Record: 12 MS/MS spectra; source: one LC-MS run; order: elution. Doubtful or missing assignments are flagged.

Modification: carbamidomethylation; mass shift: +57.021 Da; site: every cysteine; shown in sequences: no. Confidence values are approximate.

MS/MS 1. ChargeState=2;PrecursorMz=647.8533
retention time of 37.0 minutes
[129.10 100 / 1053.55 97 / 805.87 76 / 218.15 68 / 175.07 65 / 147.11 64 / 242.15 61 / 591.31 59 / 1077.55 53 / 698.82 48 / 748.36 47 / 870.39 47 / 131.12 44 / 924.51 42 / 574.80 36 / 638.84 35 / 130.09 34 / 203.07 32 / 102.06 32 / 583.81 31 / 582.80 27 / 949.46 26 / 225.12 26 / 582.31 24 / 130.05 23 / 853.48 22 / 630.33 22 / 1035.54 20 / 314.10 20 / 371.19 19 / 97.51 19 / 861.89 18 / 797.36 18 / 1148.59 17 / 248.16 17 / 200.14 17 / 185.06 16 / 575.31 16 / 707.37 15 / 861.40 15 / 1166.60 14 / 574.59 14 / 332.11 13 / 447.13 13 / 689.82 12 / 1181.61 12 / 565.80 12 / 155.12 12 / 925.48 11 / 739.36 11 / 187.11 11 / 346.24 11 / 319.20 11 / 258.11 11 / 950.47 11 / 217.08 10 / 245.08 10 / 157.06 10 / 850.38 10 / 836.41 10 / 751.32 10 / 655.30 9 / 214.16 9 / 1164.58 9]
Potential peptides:
- IQEAGTEVVKAK plus a sodium ion in place of a proton (+21.982 Da), site not determined, fairly high, 90%
Measured neutral mass: 1293.692 Da
Labelled peaks: 129.10 y_1-H2O, 1053.55 y_10, 218.15 y_2, 147.11 y_1, 242.15 b_2, 591.31 y_11++, 1077.55 b_10, 924.51 y_9, 574.80 b_11++, 638.84 p-H2O++, 130.09 y_1-NH3, 102.06 Imm-E, 582.80 y_11-NH3++, 949.46 b_9, 225.12 b_2-NH3, 582.31 y_11-H2O++, 853.48 y_8, 1035.54 y_10-H2O, 371.19 b_3, 1148.59 b_11, 200.14 y_2-H2O, 1181.61 y_11, 565.80 b_11-H2O++, 346.24 y_3, 258.11 internal-QE, 850.38 b_8, 751.32 b_7, 214.16 a_2, 1164.58 y_11-NH3

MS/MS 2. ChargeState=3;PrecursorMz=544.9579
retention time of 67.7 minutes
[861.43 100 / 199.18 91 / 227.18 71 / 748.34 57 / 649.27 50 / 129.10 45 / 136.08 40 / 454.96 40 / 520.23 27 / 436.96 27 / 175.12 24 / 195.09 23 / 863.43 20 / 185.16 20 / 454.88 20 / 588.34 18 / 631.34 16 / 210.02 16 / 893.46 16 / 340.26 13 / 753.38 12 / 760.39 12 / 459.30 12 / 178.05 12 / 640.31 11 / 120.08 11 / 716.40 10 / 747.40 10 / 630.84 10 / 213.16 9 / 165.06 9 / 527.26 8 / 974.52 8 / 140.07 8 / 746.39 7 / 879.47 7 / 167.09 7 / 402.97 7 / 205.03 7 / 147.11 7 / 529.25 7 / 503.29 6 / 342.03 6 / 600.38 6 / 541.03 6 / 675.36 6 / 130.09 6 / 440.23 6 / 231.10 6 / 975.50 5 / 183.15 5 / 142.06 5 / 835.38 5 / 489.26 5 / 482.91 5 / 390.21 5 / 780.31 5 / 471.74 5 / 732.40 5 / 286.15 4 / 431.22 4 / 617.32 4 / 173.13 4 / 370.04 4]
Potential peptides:
- SGKGFYIYQEGVKR with an M+1 precursor, fairly high, 90%
Share of listed intensity explained: 15%
Measured neutral mass: 1631.852 Da (M+1 peak)
Order not fixed by the main ion series: S1-Y6, G11-K13
Labelled peaks: 136.08 Imm-Y, 175.12 y_1, 588.34 y_5, 753.38 b_7, 459.30 y_4, 640.31 b_6, 120.08 Imm-F, 716.40 y_6, 879.47 y_7, 440.23 y_7++

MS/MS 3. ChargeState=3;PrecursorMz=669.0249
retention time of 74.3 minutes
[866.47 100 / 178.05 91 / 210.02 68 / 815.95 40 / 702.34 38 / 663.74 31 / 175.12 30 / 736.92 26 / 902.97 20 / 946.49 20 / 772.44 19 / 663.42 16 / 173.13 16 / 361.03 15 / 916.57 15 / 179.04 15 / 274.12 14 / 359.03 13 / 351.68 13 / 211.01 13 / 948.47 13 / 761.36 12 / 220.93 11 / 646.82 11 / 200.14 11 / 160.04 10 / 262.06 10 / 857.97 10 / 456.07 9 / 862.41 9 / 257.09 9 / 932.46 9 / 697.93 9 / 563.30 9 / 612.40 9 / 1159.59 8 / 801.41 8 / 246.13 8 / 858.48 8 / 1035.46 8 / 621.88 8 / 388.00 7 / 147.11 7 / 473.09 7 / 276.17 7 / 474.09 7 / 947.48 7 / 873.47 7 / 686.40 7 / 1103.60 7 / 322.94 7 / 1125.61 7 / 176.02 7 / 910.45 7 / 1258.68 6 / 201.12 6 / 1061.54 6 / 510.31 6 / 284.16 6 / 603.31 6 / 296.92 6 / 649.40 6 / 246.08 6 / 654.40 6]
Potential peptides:
- AKPGTYKVQVMVPEAETR with an M+1 precursor, fairly high, 90%
Share of listed intensity explained: 15%
Measured neutral mass: 2004.053 Da (M+1 peak)
Order not fixed by the main ion series: A1-K2, P3-V8, Q9-V10, P13-E16
Labelled peaks: 702.34 y_6, 175.12 y_1, 902.97 y_16++, 351.68 y_6++, 200.14 b_2, 932.46 y_8, 1159.59 y_10, 801.41 y_7, 276.17 y_2

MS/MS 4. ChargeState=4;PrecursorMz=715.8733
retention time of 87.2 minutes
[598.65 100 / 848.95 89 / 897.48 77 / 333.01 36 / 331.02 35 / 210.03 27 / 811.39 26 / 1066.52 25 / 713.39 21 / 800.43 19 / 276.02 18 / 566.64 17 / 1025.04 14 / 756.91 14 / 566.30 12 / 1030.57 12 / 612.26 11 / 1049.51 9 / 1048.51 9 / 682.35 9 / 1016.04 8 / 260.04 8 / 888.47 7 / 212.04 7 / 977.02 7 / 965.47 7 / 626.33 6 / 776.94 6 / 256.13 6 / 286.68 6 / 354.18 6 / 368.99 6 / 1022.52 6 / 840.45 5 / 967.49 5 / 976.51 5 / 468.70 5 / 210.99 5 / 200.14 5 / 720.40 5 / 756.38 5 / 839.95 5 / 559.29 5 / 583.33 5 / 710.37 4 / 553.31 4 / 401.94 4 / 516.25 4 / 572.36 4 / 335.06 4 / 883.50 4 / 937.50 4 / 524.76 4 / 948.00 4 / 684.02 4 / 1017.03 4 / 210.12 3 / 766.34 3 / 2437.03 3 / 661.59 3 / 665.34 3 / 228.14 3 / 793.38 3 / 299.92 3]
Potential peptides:
- KAPAGQEEPGTPPSSPLSAEQLDRIQR with an M+1 precursor, fairly high, 90%
Share of listed intensity explained: 67%
Measured neutral mass: 2859.464 Da (M+1 peak)
Order not fixed by the main ion series: K1-A2, P3-Q6, P16-D23, R24-R27
Labelled peaks: 598.65 y_16+++, 848.95 y_15++, 897.48 y_16++, 811.39 b_8, 1066.52 b_11, 713.39 y_12++, 800.43 y_14++, 566.64 y_15+++ 13C, 1025.04 y_19++, 756.91 y_13++, 566.30 y_15+++, 612.26 internal-PAGQEE, 1049.51 b_11-H2O 13C, 1048.51 b_11-H2O, 682.35 b_7, 1016.04 y_19-H2O++, 888.47 y_16-H2O++, 965.47 b_10, 256.13 internal-PGT, 286.68 y_4++, 354.18 internal-PAGQ, 840.45 y_15-NH3++, 976.51 y_18++, 200.14 b_2, 839.95 y_15-H2O++, 553.31 b_6, 572.36 y_4, 524.76 b_11-H2O++, 948.00 y_17++, 793.38 b_8-H2O

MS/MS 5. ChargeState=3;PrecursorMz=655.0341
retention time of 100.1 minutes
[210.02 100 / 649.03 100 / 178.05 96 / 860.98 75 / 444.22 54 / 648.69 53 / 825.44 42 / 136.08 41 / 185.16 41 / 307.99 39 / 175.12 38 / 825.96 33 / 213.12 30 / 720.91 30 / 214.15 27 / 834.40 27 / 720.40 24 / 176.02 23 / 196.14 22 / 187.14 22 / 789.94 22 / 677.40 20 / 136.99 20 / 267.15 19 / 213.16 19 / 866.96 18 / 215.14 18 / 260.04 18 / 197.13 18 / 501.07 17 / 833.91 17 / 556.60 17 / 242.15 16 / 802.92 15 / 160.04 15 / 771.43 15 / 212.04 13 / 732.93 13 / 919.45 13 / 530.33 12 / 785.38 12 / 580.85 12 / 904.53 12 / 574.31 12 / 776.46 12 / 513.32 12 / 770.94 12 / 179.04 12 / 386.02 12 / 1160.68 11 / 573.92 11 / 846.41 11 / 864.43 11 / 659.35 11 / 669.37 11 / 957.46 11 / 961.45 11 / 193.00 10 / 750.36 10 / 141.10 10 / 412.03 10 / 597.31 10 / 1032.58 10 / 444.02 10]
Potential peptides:
- VLQQTMTKQQVFLLER with an M+1 precursor, high, 99%
Share of listed intensity explained: 25%
Measured neutral mass: 1962.080 Da (M+1 peak)
Order not fixed by the main ion series: V1-L2, Q3-T7, L13-E15
Labelled peaks: 649.03 p-NH3+++, 648.69 p-H2O+++, 185.16 a_2, 175.12 y_1, 677.40 y_5, 213.16 b_2, 866.96 y_14-NH3++, 802.92 y_13-NH3++, 530.33 y_4, 785.38 b_7-NH3, 580.85 y_9++, 904.53 y_7, 776.46 y_6, 1160.68 y_9, 1032.58 y_8

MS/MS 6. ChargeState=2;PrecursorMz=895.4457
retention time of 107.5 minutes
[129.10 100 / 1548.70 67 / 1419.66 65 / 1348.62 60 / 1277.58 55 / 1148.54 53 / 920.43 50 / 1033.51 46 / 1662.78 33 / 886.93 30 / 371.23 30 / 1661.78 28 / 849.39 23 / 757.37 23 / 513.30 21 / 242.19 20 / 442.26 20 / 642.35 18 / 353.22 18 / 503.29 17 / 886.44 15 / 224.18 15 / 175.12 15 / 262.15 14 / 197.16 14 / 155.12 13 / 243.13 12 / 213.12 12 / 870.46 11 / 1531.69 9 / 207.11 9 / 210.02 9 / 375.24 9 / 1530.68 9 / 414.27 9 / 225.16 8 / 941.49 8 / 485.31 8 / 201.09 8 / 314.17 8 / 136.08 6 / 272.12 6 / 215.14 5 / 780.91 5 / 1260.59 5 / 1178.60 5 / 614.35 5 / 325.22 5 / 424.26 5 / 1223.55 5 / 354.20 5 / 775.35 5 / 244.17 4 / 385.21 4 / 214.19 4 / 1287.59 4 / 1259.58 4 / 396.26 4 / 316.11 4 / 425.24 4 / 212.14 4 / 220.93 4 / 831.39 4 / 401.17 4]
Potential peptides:
- ALEKQNNAYNMHSIR with an M+1 precursor, medium, 70%
- none of these, very low, 30%
Measured neutral mass: 1788.877 Da (M+1 peak)
Labelled peaks: 1277.58 b_11, 920.43 y_7, 886.93 p-NH3++ 13C, 757.37 y_6, 442.26 b_4, 886.44 p-NH3++, 175.12 y_1, 375.24 y_3, 414.27 a_4, 314.17 b_3, 136.08 Imm-Y, 1260.59 b_11-H2O 13C, 424.26 b_4-H2O, 1259.58 b_11-H2O, 425.24 b_4-NH3

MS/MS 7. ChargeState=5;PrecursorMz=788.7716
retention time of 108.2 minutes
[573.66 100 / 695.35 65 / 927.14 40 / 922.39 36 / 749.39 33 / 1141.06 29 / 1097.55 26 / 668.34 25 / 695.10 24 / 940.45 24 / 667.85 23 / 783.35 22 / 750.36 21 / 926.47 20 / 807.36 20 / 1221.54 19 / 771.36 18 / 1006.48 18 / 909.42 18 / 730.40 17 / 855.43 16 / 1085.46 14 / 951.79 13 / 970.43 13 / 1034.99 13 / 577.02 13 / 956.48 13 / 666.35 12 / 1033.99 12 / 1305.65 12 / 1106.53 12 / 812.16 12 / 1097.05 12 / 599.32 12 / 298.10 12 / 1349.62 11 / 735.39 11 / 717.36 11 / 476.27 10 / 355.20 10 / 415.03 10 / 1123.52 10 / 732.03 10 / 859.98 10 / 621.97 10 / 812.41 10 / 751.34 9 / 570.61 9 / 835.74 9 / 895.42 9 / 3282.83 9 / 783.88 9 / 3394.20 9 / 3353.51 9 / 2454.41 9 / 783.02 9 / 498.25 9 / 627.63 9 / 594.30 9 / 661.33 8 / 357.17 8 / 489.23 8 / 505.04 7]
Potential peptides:
- LGFKHFPEAGIHYPDSTTGDGKPLATDYN[Deamidated]GNCSLEK with an M+2 precursor, fairly high, 90%
Share of listed intensity explained: 31%
Measured neutral mass: 3938.822 Da (M+2 peak)
Order not fixed by the main ion series: L1-F6, P7-E8, A9-I11, P14-D15, S16-T18, G19-D27, G30-C32, S33-L34, E35-K36
Labelled peaks: 922.39 y_8, 749.39 b_13++, 668.34 b_12++ 13C, 940.45 b_17-H2O++, 667.85 b_12++, 783.35 y_14-NH3++, 807.36 y_7, 1221.54 b_34+++, 730.40 b_6, 855.43 b_15++, 1085.46 y_9, 951.79 b_27+++, 970.43 y_18++, 956.48 b_8, 599.32 b_11++, 476.27 y_4, 570.61 b_15+++, 498.25 internal-PLATD

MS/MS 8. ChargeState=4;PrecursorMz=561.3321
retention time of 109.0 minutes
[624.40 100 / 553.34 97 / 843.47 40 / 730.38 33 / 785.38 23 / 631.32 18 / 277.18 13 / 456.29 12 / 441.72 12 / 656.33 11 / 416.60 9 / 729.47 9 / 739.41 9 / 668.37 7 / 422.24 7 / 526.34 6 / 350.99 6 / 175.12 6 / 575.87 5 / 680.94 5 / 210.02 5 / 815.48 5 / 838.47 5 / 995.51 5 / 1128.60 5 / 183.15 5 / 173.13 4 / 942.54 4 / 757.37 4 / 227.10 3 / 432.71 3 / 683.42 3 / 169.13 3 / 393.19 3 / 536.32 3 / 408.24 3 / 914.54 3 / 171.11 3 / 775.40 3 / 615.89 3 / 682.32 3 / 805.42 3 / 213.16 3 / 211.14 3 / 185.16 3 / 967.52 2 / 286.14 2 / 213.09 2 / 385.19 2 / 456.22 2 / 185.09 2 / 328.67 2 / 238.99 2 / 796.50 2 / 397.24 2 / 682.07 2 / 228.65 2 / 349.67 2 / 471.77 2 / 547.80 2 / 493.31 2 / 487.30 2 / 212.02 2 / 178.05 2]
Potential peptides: no reliable match
Measured neutral mass: 2241.299 Da

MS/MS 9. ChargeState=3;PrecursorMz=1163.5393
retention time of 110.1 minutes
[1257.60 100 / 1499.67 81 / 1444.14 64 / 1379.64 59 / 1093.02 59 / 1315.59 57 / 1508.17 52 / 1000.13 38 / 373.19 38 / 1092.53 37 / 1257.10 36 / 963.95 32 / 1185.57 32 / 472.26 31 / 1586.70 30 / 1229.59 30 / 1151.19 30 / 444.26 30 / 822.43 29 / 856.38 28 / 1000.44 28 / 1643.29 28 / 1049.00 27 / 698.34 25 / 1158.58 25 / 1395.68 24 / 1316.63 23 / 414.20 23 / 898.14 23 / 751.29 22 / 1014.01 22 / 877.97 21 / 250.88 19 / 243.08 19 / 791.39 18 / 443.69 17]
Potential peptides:
- AMLGVQEEDGSWSAVTLSNDHNAQDERELER with an M+2 precursor, fairly high, 90%
Share of listed intensity explained: 44%
Measured neutral mass: 3487.596 Da (M+2 peak)
Order not fixed by the main ion series: A1-G4, E8-D9, G10-S11, A14-V15, T16-R31
Labelled peaks: 1257.60 y_22++, 1499.67 y_26-NH3++, 1444.14 y_25++, 1379.64 y_24++, 1508.17 y_26++, 373.19 b_4, 1092.53 y_19++, 963.95 y_16++, 1185.57 y_20++, 472.26 b_5, 1049.00 y_18++

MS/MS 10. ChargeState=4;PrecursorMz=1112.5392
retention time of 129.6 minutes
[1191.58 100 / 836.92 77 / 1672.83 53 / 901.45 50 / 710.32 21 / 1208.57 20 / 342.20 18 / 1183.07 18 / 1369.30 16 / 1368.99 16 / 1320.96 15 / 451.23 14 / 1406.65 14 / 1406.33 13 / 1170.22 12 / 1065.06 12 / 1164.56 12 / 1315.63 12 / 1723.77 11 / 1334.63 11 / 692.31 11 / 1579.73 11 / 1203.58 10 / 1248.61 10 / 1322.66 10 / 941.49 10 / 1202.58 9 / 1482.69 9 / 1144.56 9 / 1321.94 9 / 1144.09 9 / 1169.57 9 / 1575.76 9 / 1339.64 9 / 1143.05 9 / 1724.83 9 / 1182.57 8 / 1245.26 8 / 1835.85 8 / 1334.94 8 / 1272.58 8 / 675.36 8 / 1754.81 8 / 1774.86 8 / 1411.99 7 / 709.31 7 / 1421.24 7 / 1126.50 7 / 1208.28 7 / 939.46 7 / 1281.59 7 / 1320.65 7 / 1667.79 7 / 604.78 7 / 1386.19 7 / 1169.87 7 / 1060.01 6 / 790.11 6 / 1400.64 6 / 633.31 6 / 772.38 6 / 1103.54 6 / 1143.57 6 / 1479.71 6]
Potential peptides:
- VIESGPDQLNDNEYTKFIPPNYHTPPYLTAEPEVTYHR with an M+2 precursor, low, 50%
- VIESGPDQLNDN[Deamidated]EYTKFIPPNYHTPPYLTAEPEVTYHR with an M+1 precursor, very low, 20%
- VIESGPDQLN[Deamidated]DNEYTKFIPPNYHTPPYLTAEPEVTYHR with an M+1 precursor, very low, 15%
- none of these, very low, 15%
Measured neutral mass: 4446.128 Da (M+2 peak)
Labelled peaks for the leading candidate: 1191.58 y_20++, 836.92 y_14++, 1672.83 y_14, 901.45 y_7, 710.32 internal-PPNYHT, 342.20 b_3, 1183.07 y_20-NH3++, 451.23 y_7++, 1203.58 y_10 13C, 1202.58 y_10, 1339.64 y_34+++, 1143.05 y_19++, 1182.57 y_20-H2O++, 675.36 y_5

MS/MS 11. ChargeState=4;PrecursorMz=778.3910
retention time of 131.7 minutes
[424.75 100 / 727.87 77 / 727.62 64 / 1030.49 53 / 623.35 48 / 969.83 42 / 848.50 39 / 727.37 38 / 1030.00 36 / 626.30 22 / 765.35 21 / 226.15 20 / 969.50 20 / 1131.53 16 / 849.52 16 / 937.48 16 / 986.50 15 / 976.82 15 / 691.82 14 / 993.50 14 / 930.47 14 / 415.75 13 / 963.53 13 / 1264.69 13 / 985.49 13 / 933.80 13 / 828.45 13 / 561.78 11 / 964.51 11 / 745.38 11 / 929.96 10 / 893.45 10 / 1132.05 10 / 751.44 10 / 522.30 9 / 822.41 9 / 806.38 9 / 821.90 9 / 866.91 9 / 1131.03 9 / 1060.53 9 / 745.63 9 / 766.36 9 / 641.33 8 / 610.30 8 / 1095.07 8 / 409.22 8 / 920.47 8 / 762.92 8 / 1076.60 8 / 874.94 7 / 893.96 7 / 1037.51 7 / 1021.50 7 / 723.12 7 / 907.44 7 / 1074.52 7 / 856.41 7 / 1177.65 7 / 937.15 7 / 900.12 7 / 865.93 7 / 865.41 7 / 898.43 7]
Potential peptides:
- MAPSAEERTTIHEMFLSTLDPKTISFR with an M+2 precursor, high, 99%
Share of listed intensity explained: 50%
Measured neutral mass: 3109.535 Da (M+2 peak)
Order not fixed by the main ion series: M1-A2, S4-I11, H12-E13, F15-L16, S25-R27
Labelled peaks: 424.75 y_7++, 727.87 y_25++++ 13C2, 727.62 y_25++++ 13C, 623.35 y_5, 848.50 y_7, 727.37 y_25++++, 969.50 y_25+++, 1131.53 b_20++ 13C, 937.48 y_24+++ 13C, 415.75 y_7-H2O++, 963.53 y_8, 1264.69 y_11, 828.45 y_14++, 751.44 y_6, 522.30 y_4, 1131.03 b_20++, 641.33 y_16+++, 409.22 y_3, 762.92 y_13++, 1076.60 y_9, 1177.65 y_10, 937.15 y_24+++

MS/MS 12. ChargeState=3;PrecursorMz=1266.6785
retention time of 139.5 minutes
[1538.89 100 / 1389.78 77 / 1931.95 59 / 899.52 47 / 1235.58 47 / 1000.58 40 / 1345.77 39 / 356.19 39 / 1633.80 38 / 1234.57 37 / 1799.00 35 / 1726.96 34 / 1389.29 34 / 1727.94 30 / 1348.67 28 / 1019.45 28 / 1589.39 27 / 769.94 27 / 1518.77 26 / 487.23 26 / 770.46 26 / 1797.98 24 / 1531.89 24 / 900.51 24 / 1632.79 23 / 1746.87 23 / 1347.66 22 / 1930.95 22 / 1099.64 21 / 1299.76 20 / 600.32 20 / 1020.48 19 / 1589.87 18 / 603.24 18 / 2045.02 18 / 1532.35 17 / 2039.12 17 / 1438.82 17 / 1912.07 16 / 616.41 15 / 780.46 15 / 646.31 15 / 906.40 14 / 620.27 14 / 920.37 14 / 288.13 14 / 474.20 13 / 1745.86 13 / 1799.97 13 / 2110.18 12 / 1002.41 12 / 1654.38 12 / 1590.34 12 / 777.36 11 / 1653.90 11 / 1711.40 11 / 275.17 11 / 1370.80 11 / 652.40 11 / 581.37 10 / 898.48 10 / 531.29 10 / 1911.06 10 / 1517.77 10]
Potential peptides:
- ASFANEDGQVSPGSLLLAGAIAGMPAASLVTPADVIKTR with an M+2 precursor, fairly high, 90%
Share of listed intensity explained: 48%
Measured neutral mass: 3797.014 Da (M+2 peak)
Order not fixed by the main ion series: A1-E6, D7-Q9, P12-L17, G19-A20, G23-M24, P25-A26, S28-L29, P32-D34, V35-R39
Labelled peaks: 1538.89 y_15, 1389.78 y_29++ 13C, 899.52 y_8, 1000.58 y_9, 1345.77 y_28++, 1799.00 y_18 13C, 1726.96 y_17, 1389.29 y_29++, 1019.45 b_10, 769.94 y_15++, 1797.98 y_18, 1099.64 y_10, 1299.76 y_12, 603.24 b_6-NH3, 2039.12 y_21, 1438.82 y_30++, 1912.07 y_19 13C, 616.41 y_5, 620.27 b_6, 920.37 b_9, 288.13 b_3-H2O, 474.20 b_5-NH3, 2110.18 y_22, 1002.41 b_10-NH3, 1370.80 y_13, 581.37 internal-PGSLLL, 1911.06 y_19

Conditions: Species in the dataset: Homo sapiens and Mus musculus. Enzyme: trypsin. MS used: Q Exactive.